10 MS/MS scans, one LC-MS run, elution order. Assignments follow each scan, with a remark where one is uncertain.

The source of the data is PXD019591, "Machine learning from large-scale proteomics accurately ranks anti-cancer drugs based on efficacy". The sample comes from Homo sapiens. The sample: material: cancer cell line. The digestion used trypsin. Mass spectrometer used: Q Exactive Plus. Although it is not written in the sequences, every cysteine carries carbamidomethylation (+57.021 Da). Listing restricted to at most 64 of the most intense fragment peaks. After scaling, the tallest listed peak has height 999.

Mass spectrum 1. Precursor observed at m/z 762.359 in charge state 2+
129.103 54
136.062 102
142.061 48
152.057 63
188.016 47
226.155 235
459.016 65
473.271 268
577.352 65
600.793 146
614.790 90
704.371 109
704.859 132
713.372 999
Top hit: KPS[+79.9663]NASEKEPTQK [tentative, 40%]; or KPSNAS[+79.9663]EKEPTQK [doubtful, 20%]
Peak labels for the first candidate:
713.372	parent-H3PO4(2+)
473.271	y4
226.155	b2
600.793	y11-H3PO4(2+)
129.103	y1-H2O

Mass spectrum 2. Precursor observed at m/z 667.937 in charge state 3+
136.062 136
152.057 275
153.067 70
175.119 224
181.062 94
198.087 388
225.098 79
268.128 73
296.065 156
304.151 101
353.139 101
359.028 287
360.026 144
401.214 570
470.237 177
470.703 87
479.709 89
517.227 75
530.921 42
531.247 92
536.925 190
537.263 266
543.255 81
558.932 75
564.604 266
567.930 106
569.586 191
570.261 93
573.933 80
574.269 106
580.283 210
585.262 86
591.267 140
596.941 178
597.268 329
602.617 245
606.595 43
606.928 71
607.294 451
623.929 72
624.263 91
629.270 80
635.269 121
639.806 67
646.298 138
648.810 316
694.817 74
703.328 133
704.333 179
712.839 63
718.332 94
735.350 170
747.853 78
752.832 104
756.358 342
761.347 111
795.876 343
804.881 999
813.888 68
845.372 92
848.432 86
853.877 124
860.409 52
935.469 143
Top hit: NT[+79.9663]PSQHSHSIQHS[+79.9663]PER [confident, 99%]
Peak labels:
804.881	y14-H3PO4(2+)
401.214	y3
607.294	y5-H3PO4
198.087	b2-H3PO4
756.358	y13-H3PO4(2+)
648.810	y11-H3PO4(2+)
175.119	y1
580.283	y10-H3PO4(2+)
569.586	y14(3+)
470.237	y4-H3PO4
735.350	y6-H3PO4
296.065	b2
935.469	y8-H3PO4
853.877	y14(2+)
752.832	y12-H2O(2+)
304.151	y5-H3PO4(2+)
353.139	y5(2+)
479.709	b9-H3PO4(2+)
848.432	y7-H3PO4
629.270	y10(2+)
225.098	int HS
517.227	y8(2+)
712.839	y12-H3PO4(2+)

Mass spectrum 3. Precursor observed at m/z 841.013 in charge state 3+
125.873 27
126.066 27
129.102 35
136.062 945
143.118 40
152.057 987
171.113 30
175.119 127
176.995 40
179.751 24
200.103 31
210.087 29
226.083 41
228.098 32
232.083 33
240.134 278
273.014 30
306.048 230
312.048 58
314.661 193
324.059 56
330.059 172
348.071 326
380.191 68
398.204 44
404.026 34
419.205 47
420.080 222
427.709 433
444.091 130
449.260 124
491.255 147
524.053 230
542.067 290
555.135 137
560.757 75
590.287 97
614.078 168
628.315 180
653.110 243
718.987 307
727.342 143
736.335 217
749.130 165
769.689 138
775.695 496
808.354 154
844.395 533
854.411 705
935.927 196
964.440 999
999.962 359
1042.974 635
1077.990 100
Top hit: GLS[+79.9663]SAGGGS[+79.9663]PHREDAQPEHSASAR [tentative, 60%]; or GLSS[+79.9663]AGGGS[+79.9663]PHREDAQPEHSASAR [doubtful, 30%]
Peak labels for the first candidate:
854.411	y8
844.395	y15(2+)
427.709	y8(2+)
999.962	y20-H3PO4(2+)
240.134	b3-H3PO4
935.927	y18-H3PO4(2+)
314.661	y6(2+)
628.315	y6
808.354	parent-H3PO4(3+)
491.255	y5
727.342	y13(2+)
175.119	y1
398.204	b5-H3PO4
143.118	a2
171.113	b2

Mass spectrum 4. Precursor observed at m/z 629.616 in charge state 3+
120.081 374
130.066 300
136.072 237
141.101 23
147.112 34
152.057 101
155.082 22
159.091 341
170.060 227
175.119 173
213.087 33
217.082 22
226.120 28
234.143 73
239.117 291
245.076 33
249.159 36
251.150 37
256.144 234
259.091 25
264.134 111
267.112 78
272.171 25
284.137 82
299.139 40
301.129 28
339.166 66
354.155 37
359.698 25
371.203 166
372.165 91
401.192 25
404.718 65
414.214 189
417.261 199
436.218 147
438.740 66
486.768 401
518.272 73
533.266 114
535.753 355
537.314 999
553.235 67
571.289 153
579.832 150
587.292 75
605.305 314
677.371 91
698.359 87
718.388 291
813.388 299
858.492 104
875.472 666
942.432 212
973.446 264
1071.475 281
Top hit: FLRPS[+79.9663]DDEELSFHSK [confident, 99%]
Peak labels:
120.081	imm. F
605.305	y5
813.388	b7-H3PO4
718.388	y6
1071.475	b9-H3PO4
942.432	b8-H3PO4
417.261	b3
371.203	y3
372.165	int SFH
698.359	b6-H3PO4
587.292	y5-H2O
234.143	y2
518.272	y4
354.155	int SFH-H2O
147.112	y1
359.698	y6(2+)

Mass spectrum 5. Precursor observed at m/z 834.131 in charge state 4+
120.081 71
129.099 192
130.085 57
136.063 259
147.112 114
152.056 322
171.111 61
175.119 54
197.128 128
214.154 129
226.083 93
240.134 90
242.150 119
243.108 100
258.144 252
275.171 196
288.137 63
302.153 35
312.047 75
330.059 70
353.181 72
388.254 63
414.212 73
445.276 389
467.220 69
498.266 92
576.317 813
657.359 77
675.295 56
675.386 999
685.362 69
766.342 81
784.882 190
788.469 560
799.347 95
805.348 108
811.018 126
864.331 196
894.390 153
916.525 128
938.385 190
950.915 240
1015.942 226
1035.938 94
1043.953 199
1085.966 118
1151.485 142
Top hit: QLQDKLNES[+79.9663]DEQHQENEGTNQLVMGIQK [tentative, 60%]; or QLQDKLNESDEQHQENEGT[+79.9663]NQLVMGIQK [doubtful, 25%]
Peak labels for the first candidate:
675.386	y6
576.317	y5
788.469	y7
445.276	y4
258.144	y2-NH3
275.171	y2
214.154	a2
916.525	y8
242.150	b2
147.112	y1
243.108	int NQ
353.181	b3-NH3
467.220	b4-H2O
388.254	y3
288.137	int VMG
171.111	int GI
130.085	y1-NH3
302.153	int MGI

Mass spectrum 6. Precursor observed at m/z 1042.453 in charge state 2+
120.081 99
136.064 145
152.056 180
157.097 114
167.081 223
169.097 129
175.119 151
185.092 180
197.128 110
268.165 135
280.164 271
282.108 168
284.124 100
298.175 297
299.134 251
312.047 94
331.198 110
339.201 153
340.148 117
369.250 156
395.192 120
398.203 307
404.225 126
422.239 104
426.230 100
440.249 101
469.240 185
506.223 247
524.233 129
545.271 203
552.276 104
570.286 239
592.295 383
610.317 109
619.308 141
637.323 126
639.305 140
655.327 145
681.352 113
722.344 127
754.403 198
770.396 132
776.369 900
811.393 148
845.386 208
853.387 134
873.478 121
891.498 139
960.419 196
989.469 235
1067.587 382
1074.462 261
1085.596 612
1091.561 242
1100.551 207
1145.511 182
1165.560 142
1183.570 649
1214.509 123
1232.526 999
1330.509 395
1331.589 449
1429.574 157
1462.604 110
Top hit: ELDPSLVSANDS[+79.9663]PSGMQTR [confident, 99%]
Peak labels:
1232.526	y12-H3PO4
776.369	y7
1331.589	y13-H3PO4
1330.509	y12
592.295	y5
298.175	int PSL
280.164	int PSL-H2O
1074.462	y10-H3PO4
845.386	y8-H3PO4
754.403	b7
960.419	y9-H3PO4
1145.511	y11-H3PO4
1429.574	y13
175.119	y1
655.327	b6
524.233	b5-H2O
637.323	b6-H2O
404.225	y3
340.148	b3-H2O

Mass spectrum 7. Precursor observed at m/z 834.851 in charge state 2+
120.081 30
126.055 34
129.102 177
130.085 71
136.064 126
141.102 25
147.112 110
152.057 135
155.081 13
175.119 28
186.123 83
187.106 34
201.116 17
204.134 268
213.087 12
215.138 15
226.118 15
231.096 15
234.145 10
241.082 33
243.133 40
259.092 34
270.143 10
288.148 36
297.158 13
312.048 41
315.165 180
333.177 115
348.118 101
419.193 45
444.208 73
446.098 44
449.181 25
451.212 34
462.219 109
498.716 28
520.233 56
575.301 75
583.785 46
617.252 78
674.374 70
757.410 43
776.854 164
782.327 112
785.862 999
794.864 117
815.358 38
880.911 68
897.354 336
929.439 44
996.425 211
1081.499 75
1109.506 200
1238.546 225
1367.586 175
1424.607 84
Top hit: RMYS[+79.9663]FDDVLEEGK [confident, 99%]
Peak labels:
785.862	parent-H3PO4(2+)
897.354	b7-H3PO4
204.134	y2
1238.546	b10-H3PO4
996.425	b8-H3PO4
1109.506	b9-H3PO4
315.165	y3-H2O
129.102	y1-H2O
1367.586	b11-H3PO4
333.177	y3
782.327	b6-H3PO4
147.112	y1
462.219	y4
1424.607	b12-H3PO4
186.123	y2-H2O
575.301	y5
444.208	y4-H2O
130.085	y1-NH3
674.374	y6
520.233	b4-H3PO4
243.133	int LE
288.148	b2
259.092	int EE
187.106	y2-NH3
451.212	b3
241.082	int EE-H2O
120.081	imm. F
498.716	b8-H3PO4(2+)
449.181	b7-H3PO4(2+)
215.138	int LE-CO
231.096	int EE-CO

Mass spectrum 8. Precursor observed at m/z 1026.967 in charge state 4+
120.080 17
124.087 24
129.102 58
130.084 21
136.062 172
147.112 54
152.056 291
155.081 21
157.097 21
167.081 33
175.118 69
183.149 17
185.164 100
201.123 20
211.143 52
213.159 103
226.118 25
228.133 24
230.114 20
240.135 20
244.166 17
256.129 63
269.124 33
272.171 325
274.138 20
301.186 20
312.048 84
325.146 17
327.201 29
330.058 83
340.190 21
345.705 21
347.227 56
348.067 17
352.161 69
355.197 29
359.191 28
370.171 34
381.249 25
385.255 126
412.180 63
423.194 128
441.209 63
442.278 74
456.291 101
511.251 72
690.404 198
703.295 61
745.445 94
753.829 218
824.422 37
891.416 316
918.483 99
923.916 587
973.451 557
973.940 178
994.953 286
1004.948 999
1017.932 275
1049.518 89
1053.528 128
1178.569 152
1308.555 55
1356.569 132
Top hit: unidentified

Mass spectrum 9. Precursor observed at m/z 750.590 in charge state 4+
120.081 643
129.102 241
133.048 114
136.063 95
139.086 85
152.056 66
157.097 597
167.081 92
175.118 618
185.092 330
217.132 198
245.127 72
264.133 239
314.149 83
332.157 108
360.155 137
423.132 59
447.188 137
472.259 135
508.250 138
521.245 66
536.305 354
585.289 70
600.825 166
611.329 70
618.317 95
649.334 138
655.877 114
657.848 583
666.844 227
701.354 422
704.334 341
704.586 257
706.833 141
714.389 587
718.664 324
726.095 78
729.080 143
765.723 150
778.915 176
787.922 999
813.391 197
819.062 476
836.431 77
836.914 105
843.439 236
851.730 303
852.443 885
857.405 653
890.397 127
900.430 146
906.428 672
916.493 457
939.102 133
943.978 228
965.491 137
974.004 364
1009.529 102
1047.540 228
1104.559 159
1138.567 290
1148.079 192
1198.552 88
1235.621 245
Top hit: SPFDCSNFDKEFLNEKPRLS[+79.9663]FADR [confident, 99%]
Peak labels:
787.922	y13-H3PO4(2+)
852.443	y14-H3PO4(2+)
120.081	imm. F
175.118	y1
157.097	a2
714.389	y12-H3PO4(2+)
657.848	y11-H3PO4(2+)
916.493	y15-H3PO4(2+)
974.004	y16-H3PO4(2+)
536.305	y9-H3PO4(2+)
185.092	b2
851.730	y20(3+)
1047.540	y17-H3PO4(2+)
217.132	int PF-CO
1148.079	y19-H3PO4(2+)
600.825	y10-H3PO4(2+)
1104.559	y18-H3PO4(2+)
706.833	y11(2+)
508.250	y4
447.188	b4
965.491	y15(2+)
360.155	int PFD
472.259	y8-H3PO4(2+)
939.102	y22(3+)
332.157	b3
836.914	y13(2+)
167.081	b2-H2O
314.149	b3-H2O
726.095	parent-H3PO4(4+)
245.127	int PF
585.289	y9(2+)
521.245	y8(2+)
423.132	int FDC

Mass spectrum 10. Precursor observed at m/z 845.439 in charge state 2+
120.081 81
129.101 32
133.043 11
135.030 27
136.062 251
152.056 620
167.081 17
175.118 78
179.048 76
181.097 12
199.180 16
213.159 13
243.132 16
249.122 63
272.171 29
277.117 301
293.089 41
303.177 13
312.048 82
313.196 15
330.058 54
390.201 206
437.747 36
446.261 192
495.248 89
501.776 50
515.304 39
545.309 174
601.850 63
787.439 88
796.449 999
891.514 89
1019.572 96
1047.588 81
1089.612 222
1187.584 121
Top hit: FELLPTPPLS[+79.9663]PSRR [fairly confident, 85%]
Peak labels:
796.449	parent-H3PO4(2+)
277.117	b2
1089.612	y10-H3PO4
390.201	b3
446.261	y8-H3PO4(2+)
545.309	y10-H3PO4(2+)
1187.584	y10
891.514	y8-H3PO4
495.248	y8(2+)
120.081	imm. F
175.118	y1
601.850	y11-H3PO4(2+)
249.122	a2
515.304	y4
243.132	int EL